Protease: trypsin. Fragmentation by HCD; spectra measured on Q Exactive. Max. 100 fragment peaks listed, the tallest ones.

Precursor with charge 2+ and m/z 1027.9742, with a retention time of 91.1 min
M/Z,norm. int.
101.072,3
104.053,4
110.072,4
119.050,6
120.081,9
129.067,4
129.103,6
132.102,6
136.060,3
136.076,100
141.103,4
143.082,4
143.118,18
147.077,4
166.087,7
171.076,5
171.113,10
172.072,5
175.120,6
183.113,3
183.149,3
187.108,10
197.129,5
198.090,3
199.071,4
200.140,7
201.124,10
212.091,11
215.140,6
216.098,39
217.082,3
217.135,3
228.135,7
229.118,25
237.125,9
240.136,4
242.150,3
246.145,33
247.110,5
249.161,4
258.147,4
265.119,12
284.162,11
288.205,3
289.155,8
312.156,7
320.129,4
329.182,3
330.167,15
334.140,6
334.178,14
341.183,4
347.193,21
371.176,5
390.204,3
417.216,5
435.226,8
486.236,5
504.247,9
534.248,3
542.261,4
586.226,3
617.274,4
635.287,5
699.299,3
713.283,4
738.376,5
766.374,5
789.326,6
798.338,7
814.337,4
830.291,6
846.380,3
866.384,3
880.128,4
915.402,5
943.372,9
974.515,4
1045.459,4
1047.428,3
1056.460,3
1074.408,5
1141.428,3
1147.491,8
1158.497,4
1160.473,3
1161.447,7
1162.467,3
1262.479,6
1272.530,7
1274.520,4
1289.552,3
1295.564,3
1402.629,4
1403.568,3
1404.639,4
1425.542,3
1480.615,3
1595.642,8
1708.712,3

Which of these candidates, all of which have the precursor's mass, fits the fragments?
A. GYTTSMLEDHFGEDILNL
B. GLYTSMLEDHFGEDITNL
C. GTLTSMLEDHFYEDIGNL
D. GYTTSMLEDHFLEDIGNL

Option: B; peptide: GLYTSMLEDHFGEDITNL.

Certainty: 0.99
Ions assigned: 104.053 -> imm. M; 110.072 -> imm. H; 120.081 -> imm. F; 132.102 -> y1; 136.076 -> imm. Y; 143.118 -> a2; 171.113 -> b2; 197.129 -> int(IT-18); 215.140 -> int(IT); 216.098 -> int(TN); 228.135 -> y2-18; 229.118 -> y2-17; 237.125 -> int(YT-28); 246.145 -> y2; 247.110 -> int(YT-18); 265.119 -> int(YT); 320.129 -> int(TSM); 329.182 -> y3-18; 330.167 -> y3-17; 334.140 -> int(FGE); 334.178 -> b3; 347.193 -> y3; 417.216 -> b4-18; 435.226 -> b4; 504.247 -> b5-18; 635.287 -> b6-18; 766.374 -> b7; 789.326 -> b14-18(2+); 798.338 -> b14(2+); 1147.491 -> b10; 1272.530 -> y11-17; 1289.552 -> y11; 1402.629 -> y12; 1480.615 -> b13; 1595.642 -> b14